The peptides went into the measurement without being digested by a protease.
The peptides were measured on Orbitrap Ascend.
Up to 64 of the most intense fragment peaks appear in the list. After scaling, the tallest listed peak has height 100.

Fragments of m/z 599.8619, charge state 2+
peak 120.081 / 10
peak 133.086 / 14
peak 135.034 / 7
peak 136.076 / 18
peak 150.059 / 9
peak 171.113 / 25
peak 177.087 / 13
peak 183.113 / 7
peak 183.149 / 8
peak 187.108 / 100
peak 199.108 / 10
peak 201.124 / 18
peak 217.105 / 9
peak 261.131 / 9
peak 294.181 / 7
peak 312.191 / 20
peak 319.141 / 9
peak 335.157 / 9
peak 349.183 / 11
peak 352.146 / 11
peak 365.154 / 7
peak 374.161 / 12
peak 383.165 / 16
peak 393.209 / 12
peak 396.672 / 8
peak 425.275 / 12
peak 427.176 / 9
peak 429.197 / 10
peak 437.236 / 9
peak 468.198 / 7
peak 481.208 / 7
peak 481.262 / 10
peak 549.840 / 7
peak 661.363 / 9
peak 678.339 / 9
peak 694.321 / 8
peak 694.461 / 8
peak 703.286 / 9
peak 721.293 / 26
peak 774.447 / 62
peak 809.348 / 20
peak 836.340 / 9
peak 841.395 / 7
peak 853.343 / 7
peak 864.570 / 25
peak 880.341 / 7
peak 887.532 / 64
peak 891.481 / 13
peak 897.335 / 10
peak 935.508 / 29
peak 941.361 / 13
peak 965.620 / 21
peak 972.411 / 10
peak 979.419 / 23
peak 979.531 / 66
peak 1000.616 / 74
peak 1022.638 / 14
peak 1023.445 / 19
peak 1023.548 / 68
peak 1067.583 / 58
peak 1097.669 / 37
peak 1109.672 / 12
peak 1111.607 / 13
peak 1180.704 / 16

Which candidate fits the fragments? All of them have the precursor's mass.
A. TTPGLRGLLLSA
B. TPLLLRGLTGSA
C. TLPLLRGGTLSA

The answer is TPLLLRGLTGSA, option B. Number of matched b and y ions: 4 for A, 15 for B and 10 for C.

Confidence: confident
Interpreted peaks: 171.113 a2, 177.087 y2, 199.108 b2, 294.181 b3-H2O, 312.191 b3, 335.157 y4, 425.275 b4, 661.363 y7, 694.461 b6, 774.447 y8, 864.570 b8, 887.532 y9, 965.620 b9, 1000.616 y10, 1022.638 b10, 1097.669 y11, 1109.672 b11